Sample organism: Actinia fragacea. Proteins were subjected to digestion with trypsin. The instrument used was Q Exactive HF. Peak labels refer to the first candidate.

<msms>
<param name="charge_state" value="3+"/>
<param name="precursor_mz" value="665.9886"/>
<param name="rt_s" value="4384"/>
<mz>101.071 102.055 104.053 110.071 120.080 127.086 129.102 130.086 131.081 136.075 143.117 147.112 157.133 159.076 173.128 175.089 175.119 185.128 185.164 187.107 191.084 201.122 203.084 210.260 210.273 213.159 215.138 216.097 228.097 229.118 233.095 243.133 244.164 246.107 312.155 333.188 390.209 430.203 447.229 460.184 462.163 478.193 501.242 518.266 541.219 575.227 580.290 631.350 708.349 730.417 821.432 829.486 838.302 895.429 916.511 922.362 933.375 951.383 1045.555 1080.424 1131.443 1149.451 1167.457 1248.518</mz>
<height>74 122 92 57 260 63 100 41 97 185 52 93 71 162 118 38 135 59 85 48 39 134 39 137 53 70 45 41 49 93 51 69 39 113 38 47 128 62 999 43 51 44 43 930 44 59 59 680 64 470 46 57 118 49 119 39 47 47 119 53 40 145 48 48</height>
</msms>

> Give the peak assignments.
  102.055 immonium E
  104.053 immonium M
  131.081 a2
  157.133 internal LA-CO
  159.076 b2
  175.119 y1
  185.128 internal LA
  185.164 internal VL-CO
  187.107 internal SV
  201.122 internal DI-CO
  213.159 internal VL
  215.138 internal IE-CO
  216.097 internal GGT
  228.097 b3-H2O
  229.118 internal DI
  233.095 internal MT
  243.133 internal IE
  246.107 b3
  333.188 y3
  390.209 y4
  430.203 y5-NH3
  447.229 y5
  460.184 b5-H2O
  462.163 internal TMND
  478.193 b5
  501.242 y6-NH3
  518.266 y6
  631.350 y7
  730.417 y8
  829.486 y9
  838.302 b8
  916.511 y10
  933.375 b9-H2O
  951.383 b9
  1045.555 y11
  1080.424 b10
  1149.451 b11-H2O
  1167.457 b11
  1248.518 b12-H2O

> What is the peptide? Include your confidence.
  SASMTMNDIESVVLAGGGTR (secure)

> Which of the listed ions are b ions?
b2, b3, b5, b8, b9, b10 and b11.

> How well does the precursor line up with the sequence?
By calculation the m/z is 665.9873, which means an error of +1.9 ppm.